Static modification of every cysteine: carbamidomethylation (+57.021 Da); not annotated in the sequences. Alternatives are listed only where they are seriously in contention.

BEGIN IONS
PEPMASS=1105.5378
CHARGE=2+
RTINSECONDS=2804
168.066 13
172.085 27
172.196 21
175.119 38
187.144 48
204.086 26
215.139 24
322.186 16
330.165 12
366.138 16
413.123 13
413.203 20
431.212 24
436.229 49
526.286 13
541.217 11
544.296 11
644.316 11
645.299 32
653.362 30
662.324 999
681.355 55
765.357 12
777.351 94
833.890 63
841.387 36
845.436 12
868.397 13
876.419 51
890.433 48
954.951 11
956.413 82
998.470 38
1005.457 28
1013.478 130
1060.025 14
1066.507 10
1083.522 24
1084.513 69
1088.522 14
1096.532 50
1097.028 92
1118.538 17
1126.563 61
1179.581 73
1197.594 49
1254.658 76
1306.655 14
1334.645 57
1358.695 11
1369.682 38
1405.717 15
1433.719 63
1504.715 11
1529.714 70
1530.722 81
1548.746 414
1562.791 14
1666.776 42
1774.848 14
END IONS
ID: TLSELHCDKLHVDPENFR 99%
Modifications: only the fixed ones; Calculated monoisotopic mass: 2209.0586 Da; Precursor mass error: +1.1 ppm; Share of listed intensity explained: 92%; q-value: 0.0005; Peptide ends: one end was not made by the enzyme; Order taken from the database: T1-L2, P14-E15
Explained peaks:
175.119 → y1
187.144 → a2
215.139 → b2
322.186 → y2
330.165 → internal LSE
413.123 → internal HCD
413.203 → b4-H2O
431.212 → b4
436.229 → y3
526.286 → b5-H2O
541.217 → internal HCDK
544.296 → b5
644.316 → y5-H2O
645.299 → y5-NH3
653.362 → a6
662.324 → y5
681.355 → b6
765.357 → y12²⁺
777.351 → y6
833.890 → y13²⁺
841.387 → b7
876.419 → y7
890.433 → y14²⁺
954.951 → y15²⁺
956.413 → b8
998.470 → y16²⁺
1013.478 → y8
1084.513 → b9
1096.532 → precursor-H2O²⁺
1097.028 → precursor-NH3²⁺
1126.563 → y9
1179.581 → b10-H2O
1197.594 → b10
1254.658 → y10
1306.655 → a11
1334.645 → b11
1369.682 → y11
1405.717 → a12
1433.719 → b12
1529.714 → y12
1530.722 → b13-H2O
1548.746 → b13
1666.776 → y13
1774.848 → b15

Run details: In terms of species, the sample is from Homo sapiens. Sample details: material: healthy skin; clinical group: healthy volunteer. Proteins were subjected to digestion with trypsin. Precursors were fragmented using HCD; instrument: Q Exactive.